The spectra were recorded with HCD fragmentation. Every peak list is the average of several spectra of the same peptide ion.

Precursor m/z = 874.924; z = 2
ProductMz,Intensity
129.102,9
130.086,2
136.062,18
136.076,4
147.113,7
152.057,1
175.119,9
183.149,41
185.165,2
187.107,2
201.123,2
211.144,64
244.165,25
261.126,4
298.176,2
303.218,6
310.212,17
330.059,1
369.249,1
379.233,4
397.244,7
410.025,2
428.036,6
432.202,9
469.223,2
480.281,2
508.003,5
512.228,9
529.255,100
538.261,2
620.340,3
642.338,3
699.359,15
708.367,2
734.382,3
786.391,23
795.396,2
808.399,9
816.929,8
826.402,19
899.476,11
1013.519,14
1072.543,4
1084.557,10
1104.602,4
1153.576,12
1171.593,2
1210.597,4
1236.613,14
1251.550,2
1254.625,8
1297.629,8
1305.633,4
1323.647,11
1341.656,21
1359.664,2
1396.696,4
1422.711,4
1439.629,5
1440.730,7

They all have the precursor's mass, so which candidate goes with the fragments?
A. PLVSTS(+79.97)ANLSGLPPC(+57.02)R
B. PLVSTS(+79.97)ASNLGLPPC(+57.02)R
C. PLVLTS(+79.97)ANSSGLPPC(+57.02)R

PLVSTS(+79.97)ANLSGLPPC(+57.02)R, labeled A. Matched b and y ions: 15 for A, 13 for B and 10 for C.

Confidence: 0.90
Competing matches: PLVST(+79.97)SANLSGLPPC(+57.02)R 0.05
Ion assignments for the first candidate:
175.119	y1+
183.149	a2+
187.107	int VS
201.123	int LS
211.144	b2+
310.212	b3+
369.249	a4+
379.233	b4-H2O+
397.244	b4+
432.202	y3+
480.281	b5-H2O+
512.228	y4-NH3+
529.255	y4+
642.338	y5+
699.359	y6+
786.391	y7+
826.402	y15++
899.476	y8+
1013.519	y9+
1084.557	y10+
1153.576	y11-H3PO4+
1251.550	y11+
1254.625	y12-H3PO4+
1341.656	y13-H3PO4+
1396.696	b14-H2O+
1439.629	y13+
1440.730	y14-H3PO4+